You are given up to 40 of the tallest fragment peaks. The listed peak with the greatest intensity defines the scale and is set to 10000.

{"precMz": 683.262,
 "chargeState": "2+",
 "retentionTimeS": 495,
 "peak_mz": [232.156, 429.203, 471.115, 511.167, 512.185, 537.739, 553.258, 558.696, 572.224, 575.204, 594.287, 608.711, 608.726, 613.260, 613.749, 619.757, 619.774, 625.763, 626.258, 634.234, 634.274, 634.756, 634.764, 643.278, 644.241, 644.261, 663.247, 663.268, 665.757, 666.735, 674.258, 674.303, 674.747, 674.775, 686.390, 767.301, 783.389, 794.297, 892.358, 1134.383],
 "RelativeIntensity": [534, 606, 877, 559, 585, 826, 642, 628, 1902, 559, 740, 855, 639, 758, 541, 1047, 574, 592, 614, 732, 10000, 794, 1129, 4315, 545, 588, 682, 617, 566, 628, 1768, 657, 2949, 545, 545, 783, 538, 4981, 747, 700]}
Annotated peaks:
634.274,prec-H3PO4^2+
794.297,b6
674.747,prec-NH3^2+
572.224,y4
674.258,prec-H2O^2+
1134.383,b8
558.696,b8-H2O^2+
511.167,b4-NH3
Peptide matches:
1) GAY[Phospho]REHPY[Phospho]GR, 60%
Neutral mass: 1364.509 Da

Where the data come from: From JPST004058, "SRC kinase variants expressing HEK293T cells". This sample is of Homo sapiens origin. Sample conditions: strain: HEK293T; material: cell lysate; extract: TiO2 phosphopeptide enrichment. The peptides result from digestion with trypsin.